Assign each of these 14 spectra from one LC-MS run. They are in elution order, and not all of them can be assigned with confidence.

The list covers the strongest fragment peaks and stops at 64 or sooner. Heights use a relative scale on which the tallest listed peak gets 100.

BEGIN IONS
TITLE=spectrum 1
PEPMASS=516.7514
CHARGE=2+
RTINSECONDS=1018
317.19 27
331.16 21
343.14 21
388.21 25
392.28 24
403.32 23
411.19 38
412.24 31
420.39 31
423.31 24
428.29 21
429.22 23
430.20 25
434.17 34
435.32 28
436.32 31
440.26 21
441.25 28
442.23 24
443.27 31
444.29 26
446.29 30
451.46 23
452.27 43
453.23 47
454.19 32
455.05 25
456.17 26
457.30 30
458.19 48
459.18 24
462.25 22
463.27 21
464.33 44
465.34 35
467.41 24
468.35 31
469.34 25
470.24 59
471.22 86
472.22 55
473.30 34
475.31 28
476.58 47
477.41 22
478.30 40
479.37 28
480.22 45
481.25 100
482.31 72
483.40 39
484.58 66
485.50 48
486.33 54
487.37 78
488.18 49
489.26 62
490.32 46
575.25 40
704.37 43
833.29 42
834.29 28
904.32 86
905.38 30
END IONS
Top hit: KAEEEEAAR (high, 98%)
Mods: none
Calculated mass: 1031.4884 Da
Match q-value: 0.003
Ion assignments: 904.32 -> y8, 458.19 -> b4, 704.37 -> y6, 833.29 -> y7, 575.25 -> y5, 446.29 -> y4, 905.38 -> y8 13C, 441.25 -> b4-17, 834.29 -> y7 13C, 317.19 -> y3, 429.22 -> y4-17, 440.26 -> b4-18

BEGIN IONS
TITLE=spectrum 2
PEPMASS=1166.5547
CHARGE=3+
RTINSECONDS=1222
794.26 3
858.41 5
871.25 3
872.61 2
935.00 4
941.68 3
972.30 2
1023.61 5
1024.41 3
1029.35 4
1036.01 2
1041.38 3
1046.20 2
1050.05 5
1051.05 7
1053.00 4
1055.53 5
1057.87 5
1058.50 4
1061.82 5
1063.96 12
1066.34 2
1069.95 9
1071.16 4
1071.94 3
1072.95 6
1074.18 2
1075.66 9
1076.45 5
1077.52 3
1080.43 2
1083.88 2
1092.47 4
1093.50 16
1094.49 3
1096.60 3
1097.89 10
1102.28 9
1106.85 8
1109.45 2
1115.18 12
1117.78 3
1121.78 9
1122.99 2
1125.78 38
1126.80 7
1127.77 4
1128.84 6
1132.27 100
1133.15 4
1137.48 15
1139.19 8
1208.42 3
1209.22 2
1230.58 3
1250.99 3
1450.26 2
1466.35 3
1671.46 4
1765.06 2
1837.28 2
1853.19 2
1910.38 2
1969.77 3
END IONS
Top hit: no confident match

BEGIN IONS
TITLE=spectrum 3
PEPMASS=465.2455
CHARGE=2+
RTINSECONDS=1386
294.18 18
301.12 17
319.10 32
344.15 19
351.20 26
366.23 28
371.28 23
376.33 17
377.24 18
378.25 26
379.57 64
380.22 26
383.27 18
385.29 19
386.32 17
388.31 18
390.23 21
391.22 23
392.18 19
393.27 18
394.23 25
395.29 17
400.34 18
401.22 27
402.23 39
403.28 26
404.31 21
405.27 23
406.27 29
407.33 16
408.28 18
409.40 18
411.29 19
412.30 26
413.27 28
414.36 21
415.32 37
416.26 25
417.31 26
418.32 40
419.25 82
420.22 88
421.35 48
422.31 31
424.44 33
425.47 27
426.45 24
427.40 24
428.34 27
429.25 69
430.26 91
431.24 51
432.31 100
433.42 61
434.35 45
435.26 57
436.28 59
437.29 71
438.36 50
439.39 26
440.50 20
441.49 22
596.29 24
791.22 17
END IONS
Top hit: unassigned

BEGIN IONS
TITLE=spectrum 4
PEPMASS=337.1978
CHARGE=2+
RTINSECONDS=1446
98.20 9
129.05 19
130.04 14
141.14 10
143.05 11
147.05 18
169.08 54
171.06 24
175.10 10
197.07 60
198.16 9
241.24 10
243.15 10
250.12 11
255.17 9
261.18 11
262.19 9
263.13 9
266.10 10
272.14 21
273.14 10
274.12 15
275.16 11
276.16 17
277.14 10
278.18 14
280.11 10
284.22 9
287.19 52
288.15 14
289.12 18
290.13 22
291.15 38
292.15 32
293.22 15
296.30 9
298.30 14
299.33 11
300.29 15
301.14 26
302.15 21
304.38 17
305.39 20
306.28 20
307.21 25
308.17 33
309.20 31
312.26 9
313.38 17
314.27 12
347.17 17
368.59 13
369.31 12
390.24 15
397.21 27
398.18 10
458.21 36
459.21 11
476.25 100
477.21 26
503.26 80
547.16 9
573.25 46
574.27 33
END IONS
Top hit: none found

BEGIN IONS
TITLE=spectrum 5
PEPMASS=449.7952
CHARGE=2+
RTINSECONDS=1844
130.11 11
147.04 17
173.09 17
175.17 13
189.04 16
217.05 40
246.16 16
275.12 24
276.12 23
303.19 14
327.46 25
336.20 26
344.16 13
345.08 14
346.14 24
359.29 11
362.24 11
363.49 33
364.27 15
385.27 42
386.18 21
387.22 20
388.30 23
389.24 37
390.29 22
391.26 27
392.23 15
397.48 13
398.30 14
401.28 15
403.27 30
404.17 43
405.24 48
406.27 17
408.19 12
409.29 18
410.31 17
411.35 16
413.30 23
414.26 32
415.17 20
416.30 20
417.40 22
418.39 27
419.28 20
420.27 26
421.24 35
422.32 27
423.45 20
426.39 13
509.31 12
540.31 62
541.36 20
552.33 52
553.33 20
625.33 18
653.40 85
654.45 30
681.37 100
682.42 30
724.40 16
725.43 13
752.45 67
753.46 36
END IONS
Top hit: RAVVNLVK (fairly high, 85%); alternatively something else (very low, 15%)
Mods: none
Calculated mass: 897.5760 Da
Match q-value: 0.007
Protein match: Gim5A protein (TCDM_00118, V5BTC6)
Location: 175-182
Ion assignments: 653.40 -> b6, 752.45 -> b7, 540.31 -> b5, 753.46 -> b7 13C, 654.45 -> b6 13C, 541.36 -> b5 13C, 409.29 -> b4-17, 147.04 -> y1, 246.16 -> y2, 426.39 -> b4, 408.19 -> b4-18, 130.11 -> y1-17, 359.29 -> y3

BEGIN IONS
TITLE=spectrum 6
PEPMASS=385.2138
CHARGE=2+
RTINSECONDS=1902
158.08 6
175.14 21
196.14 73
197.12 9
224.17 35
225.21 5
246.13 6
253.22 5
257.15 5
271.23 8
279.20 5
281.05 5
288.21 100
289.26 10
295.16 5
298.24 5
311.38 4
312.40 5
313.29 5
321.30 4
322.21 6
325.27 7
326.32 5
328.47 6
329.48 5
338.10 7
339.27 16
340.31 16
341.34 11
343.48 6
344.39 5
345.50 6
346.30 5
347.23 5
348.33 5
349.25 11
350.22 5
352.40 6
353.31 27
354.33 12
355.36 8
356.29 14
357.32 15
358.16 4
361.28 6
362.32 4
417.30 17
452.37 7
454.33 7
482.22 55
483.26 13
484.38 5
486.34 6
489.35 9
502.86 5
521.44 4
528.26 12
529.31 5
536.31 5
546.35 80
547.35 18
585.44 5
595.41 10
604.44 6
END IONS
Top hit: no peptide assigned

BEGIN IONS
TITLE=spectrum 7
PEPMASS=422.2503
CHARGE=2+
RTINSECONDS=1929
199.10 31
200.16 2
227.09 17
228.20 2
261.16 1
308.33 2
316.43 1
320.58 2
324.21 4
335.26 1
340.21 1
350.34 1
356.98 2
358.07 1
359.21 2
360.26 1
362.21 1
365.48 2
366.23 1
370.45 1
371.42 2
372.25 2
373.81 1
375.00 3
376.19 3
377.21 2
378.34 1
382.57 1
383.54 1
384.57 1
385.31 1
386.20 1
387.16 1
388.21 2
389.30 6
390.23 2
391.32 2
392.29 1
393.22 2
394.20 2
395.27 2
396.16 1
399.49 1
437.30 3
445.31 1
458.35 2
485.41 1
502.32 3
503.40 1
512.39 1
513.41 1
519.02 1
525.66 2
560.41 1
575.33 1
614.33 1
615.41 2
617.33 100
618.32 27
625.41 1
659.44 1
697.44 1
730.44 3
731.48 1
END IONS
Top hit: LIGDAVQK (fairly high, 85%); alternatively something else (very low, 15%)
Mods: none
Calculated mass: 842.4862 Da
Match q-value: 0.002
Protein match: Prohibitin (TCDM_03718, V5DJR3)
Location: 244-251
Ion assignments: 617.33 -> y6, 199.10 -> a2, 618.32 -> y6 13C, 227.09 -> b2, 730.44 -> y7, 731.48 -> y7 13C

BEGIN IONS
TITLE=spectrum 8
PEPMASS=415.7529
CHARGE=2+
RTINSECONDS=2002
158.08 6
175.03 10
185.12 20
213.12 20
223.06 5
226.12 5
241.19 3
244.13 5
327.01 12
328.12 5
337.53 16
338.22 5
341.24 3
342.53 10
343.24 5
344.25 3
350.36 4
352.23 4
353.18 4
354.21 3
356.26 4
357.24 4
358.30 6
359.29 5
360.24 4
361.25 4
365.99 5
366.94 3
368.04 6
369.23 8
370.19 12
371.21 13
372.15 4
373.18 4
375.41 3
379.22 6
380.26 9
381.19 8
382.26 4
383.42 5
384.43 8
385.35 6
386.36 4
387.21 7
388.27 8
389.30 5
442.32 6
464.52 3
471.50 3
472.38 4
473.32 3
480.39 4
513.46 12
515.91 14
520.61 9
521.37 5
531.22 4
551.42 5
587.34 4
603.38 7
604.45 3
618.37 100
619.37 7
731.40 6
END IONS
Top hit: LVSAALEK (medium, 75%); alternatively something else (very low, 25%)
Ion assignments: 618.37 -> y6, 185.12 -> a2, 213.12 -> b2, 371.21 -> b4, 619.37 -> y6 13C, 531.22 -> y5

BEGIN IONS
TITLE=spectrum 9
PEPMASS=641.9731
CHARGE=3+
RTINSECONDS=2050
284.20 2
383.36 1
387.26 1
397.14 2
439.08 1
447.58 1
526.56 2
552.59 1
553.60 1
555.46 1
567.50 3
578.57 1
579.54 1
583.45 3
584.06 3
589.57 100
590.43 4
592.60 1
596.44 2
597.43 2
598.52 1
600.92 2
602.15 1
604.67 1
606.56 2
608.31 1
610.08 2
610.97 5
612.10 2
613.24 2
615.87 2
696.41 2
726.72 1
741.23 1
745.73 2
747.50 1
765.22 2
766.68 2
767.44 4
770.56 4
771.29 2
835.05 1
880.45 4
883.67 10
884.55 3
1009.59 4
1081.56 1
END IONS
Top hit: ASPESEDVTDQPAATHIR (fairly high, 90%)
Mods: none
Calculated mass: 1922.8970 Da
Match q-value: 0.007
Protein match: Retrotransposon hot spot (RHS) protein (TCDM_13200, V5A3H4)
Location: 127-144
Ion assignments: 589.57 -> y16^3+, 883.67 -> y16^2+, 770.56 -> y14^2+, 765.22 -> y7

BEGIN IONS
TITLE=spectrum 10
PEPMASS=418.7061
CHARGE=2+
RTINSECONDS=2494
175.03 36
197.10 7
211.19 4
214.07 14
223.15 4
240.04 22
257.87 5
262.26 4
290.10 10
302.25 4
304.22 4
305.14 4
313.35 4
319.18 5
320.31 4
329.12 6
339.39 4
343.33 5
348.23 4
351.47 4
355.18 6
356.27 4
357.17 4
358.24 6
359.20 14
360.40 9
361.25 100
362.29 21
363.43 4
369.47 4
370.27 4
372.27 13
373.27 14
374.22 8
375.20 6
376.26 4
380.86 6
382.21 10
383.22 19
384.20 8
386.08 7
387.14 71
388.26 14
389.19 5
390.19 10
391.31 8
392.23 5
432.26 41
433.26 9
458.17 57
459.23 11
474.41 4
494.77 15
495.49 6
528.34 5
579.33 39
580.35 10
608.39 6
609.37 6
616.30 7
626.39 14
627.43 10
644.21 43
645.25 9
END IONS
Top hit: VGTMSWR (very low, 35%); alternatively something else (medium, 65%)
Ion assignments: 361.25 -> y2, 458.17 -> b5-18, 579.33 -> y4, 175.03 -> y1, 240.04 -> b3-18, 362.29 -> y2 13C, 459.23 -> b5-18 13C, 580.35 -> y4 13C, 290.10 -> y4^2+

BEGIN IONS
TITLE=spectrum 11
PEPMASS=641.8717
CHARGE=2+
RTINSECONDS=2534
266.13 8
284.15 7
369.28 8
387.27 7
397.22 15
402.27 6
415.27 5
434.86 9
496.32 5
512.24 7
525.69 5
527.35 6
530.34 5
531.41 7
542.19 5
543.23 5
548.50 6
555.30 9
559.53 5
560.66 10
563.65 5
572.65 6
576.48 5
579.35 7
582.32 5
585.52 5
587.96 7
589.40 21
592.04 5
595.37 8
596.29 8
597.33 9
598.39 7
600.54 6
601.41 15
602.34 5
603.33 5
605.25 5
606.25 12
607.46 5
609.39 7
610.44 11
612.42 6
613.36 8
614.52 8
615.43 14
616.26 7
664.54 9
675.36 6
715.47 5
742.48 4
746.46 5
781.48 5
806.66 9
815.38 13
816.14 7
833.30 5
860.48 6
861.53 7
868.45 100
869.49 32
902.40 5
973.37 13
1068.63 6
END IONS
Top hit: LTSIPAVAQPTGK (fairly high, 95%)
Mods: none
Calculated mass: 1281.7293 Da
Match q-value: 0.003
Protein match: BRCT domain-containing protein (TCDM_08770, V5B718)
Location: 145-157
Ion assignments: 868.45 -> y9, 869.49 -> y9 13C, 397.22 -> b4-18, 601.41 -> y6, 434.86 -> y9^2+, 555.30 -> a6, 664.54 -> b7-18, 387.27 -> a4, 284.15 -> b3-18, 402.27 -> y4, 1068.63 -> y11, 602.34 -> y6 13C, 415.27 -> b4, 530.34 -> y5

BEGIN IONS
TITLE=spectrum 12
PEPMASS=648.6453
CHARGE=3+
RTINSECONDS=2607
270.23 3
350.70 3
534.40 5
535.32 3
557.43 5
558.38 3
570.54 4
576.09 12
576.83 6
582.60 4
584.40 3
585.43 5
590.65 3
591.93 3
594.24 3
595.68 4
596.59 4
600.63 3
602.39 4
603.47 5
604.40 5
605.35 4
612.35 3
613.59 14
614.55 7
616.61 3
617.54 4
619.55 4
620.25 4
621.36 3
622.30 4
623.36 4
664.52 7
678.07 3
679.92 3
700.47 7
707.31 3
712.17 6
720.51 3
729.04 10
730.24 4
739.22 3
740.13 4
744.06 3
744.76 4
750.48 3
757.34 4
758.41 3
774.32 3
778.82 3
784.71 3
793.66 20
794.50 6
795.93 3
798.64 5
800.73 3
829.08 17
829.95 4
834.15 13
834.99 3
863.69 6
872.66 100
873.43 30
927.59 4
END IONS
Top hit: SLSAEETIVHEDVTEER (fairly high, 90%)
Mods: none
Calculated mass: 1942.9120 Da
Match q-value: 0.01
Protein match: Translation initiation factor (TCDM_05157, V5AZD7)
Location: 672-688
Ion assignments: 872.66 -> y15^2+, 793.66 -> y13^2+, 829.08 -> y14^2+, 613.59 -> y10^2+ or y16-18^3+, 576.09 -> y15-18^3+, 729.04 -> y12^2+

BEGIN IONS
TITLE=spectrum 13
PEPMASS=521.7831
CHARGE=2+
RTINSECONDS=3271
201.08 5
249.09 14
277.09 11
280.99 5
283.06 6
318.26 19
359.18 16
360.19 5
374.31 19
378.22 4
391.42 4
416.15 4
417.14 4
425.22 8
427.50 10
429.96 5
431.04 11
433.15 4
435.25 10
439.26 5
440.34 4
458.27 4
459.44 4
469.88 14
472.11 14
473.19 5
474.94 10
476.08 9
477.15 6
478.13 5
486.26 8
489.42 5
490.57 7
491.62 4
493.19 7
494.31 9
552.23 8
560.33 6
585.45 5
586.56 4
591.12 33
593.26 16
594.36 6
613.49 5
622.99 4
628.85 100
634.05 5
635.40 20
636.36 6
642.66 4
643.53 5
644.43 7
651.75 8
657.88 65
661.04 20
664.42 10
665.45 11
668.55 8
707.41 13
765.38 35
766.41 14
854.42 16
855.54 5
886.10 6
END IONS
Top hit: no peptide assigned

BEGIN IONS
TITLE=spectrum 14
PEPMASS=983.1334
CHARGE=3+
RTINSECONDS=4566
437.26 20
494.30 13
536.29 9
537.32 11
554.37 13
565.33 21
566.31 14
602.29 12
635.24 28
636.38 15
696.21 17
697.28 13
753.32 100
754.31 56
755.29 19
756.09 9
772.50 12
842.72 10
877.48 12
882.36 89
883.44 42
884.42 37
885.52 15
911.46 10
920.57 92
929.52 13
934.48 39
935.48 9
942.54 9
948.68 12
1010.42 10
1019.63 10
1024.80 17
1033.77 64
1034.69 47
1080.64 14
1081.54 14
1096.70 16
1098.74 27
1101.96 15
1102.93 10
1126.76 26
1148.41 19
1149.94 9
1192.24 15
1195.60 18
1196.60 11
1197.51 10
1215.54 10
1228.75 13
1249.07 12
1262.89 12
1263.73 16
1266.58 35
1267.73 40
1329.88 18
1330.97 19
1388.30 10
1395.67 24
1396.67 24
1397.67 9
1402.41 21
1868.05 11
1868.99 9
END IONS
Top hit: none found

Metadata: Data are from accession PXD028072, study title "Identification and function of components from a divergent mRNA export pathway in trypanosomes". organism=Trypanosoma cruzi Dm28c. Conditions of this sample: strain: Dm28c; genotype: wild type. Peptides were produced with trypsin as the protease. Analysis was carried out on LTQ Orbitrap XL ETD. Fragment masses are of low resolution, good to about 0.5 m/z.